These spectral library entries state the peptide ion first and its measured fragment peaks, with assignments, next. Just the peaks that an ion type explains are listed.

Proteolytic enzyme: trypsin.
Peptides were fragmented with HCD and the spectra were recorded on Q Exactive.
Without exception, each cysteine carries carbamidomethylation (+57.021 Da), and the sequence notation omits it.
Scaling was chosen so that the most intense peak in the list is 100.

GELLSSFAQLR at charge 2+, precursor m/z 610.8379
120.081 45 immonium F
159.076 12 a2+
175.119 19 y1+
187.071 45 b2+
272.160 6 a3+
288.201 5 y2+
300.155 30 b3+
416.262 4 y3+
487.296 11 y4+
634.365 12 y5+
721.398 27 y6+
790.419 4 y7-H2O+
808.433 100 y7+
921.511 30 y8+
1034.587 5 y9+
Posterior probability: 99%

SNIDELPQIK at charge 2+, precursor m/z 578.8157
129.102 18 y1-H2O+
130.086 9 y1-NH3+
147.112 13 y1+
174.087 11 a2+
185.055 19 b2-NH3+
202.082 100 b2+
260.197 12 y2+
298.140 5 b3-NH3+
339.202 24 int(LPQ)
358.160 11 int(IDE)
413.166 7 b4-NH3+
485.307 98 y4+
598.392 17 y5+
709.420 8 y6-H2O+
727.431 14 y6+
842.459 40 y7+
955.543 17 y8+
Posterior probability: 99%

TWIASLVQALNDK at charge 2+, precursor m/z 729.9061
129.102 6 y1-H2O+
130.086 2 y1-NH3+
147.113 4 y1+
157.134 3 int(IA-CO)
159.091 7 immonium W
185.128 4 int(IA)
200.103 2 int(QA)
201.123 5 int(SL)
228.134 5 int(VQ)
254.150 6 int(IAS-H2O)
260.139 69 a2+
262.139 5 y2+
270.123 3 b2-H2O+
272.162 4 int(IAS)
288.134 100 b2+
299.171 5 int(VQA)
313.186 2 int(QAL)
359.156 5 y3-NH3+
376.182 17 y3+
383.206 2 b3-H2O+
401.217 14 b3+
412.255 3 int(LVQA)
472.249 4 b4+
489.266 12 y4+
541.277 2 b5-H2O+
543.272 2 y5-NH3+
560.303 20 y5+
670.349 4 y6-H2O+
671.335 10 y6-NH3+
688.361 12 y6+
787.429 17 y7+
900.516 7 y8+
970.530 2 b9+
987.545 18 y9+
1058.582 28 y10+
1171.666 19 y11+
Posterior probability: 99%

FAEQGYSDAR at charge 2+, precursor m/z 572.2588
112.087 3 immonium R-NH3
120.081 100 immonium F
129.112 3 immonium R
136.075 12 immonium Y
158.092 8 y1-NH3+
175.119 37 y1+
186.088 4 int(QG)
191.118 31 a2+
201.086 7 int(AE)
219.112 31 b2+
229.127 6 y2-NH3+
240.097 11 int(EQ-H2O)
246.156 54 y2+
258.107 5 int(EQ)
329.144 4 int(AEQ)
348.153 5 b3+
361.180 4 y3+
448.214 14 y4+
611.274 7 y5+
668.299 41 y6+
778.343 4 y7-H2O+
779.324 8 y7-NH3+
796.353 20 y7+
907.386 7 y8-H2O+
925.395 19 y8+
996.430 8 y9+
Posterior probability: 99%

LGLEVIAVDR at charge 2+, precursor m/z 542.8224
143.118 21 a2+
158.092 4 y1-NH3+
171.112 41 b2+
175.119 56 y1+
185.128 5 int(IA)
185.164 8 int(VI-CO)
201.123 5 int(EV-CO)
213.159 7 int(VI)
215.138 17 int(LE-CO)
229.118 7 int(EV)
243.133 22 int(LE)
273.117 7 y2-NH3+
284.196 21 b3+
290.145 9 y2+
300.155 20 int(GLE)
324.191 5 int(LEV-H2O)
342.201 9 int(LEV)
372.187 6 y3-NH3+
385.244 8 a4+
389.213 13 y3+
395.226 5 b4-H2O+
399.222 14 int(GLEV)
413.238 16 b4+
443.222 5 y4-NH3+
460.251 62 y4+
512.305 6 b5+
573.334 100 y5+
672.402 85 y6+
783.427 13 y7-H2O+
801.444 67 y7+
914.528 12 y8+
971.549 43 y9+
Posterior probability: 99%